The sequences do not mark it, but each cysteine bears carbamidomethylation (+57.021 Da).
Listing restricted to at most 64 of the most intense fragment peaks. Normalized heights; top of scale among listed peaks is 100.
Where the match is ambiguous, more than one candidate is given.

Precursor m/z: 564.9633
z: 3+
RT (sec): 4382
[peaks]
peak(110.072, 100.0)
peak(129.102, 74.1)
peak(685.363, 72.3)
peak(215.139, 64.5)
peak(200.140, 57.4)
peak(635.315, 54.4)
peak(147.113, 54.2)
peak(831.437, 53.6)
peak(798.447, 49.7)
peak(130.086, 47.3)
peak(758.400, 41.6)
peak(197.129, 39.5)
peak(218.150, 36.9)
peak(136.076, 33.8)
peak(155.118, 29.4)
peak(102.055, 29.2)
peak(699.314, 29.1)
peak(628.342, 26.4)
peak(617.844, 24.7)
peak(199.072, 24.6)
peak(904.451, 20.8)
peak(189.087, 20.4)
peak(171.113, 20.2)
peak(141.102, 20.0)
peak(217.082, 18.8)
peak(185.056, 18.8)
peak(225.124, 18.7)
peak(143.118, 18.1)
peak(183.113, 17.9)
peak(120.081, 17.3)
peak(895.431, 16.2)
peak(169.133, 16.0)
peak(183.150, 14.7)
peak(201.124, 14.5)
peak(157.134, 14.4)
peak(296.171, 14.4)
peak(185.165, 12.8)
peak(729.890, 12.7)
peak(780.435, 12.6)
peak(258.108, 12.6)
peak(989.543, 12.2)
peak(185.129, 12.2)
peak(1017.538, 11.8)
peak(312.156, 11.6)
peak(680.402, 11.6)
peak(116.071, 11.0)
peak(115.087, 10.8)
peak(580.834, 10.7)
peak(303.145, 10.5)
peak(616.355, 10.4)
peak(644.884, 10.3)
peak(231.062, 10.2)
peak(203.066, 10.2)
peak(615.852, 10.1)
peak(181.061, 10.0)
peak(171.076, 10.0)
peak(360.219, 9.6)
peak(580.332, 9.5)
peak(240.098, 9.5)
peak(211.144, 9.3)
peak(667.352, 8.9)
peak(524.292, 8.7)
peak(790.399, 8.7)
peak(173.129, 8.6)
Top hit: LGSLRVGDPVYRM[+15.9949]VD [fairly confident, 90%]
Mods: oxidation on M13
Monoisotopic mass: 1691.8665 Da
Error: +0.9 ppm
Share of listed intensity explained: 21%
Backbone bonds with an ion: 4 of 14
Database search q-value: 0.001
From protein: Mitochondrial amidoxime reducing component 2 (Mtarc2, Q922Q1)
Residues: 324-338
Order not shown by the fragments: S3-D8, P9-V10, Y11-D15
Fragment annotation: [(136.08, "imm. Y"), (143.12, "a2"), (171.11, "b2"), (635.32, "y5-CH4SO"), (699.31, "y5"), (758.40, "y14-CH4SO++"), (790.40, "y14++"), (798.45, "b8"), (831.44, "y7-CH4SO"), (895.43, "y7")]

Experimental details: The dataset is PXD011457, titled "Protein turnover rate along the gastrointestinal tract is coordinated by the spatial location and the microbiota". Sampled organism(s): Mus musculus. Cleavage enzyme: trypsin. The technique used to fragment the peptides was HCD.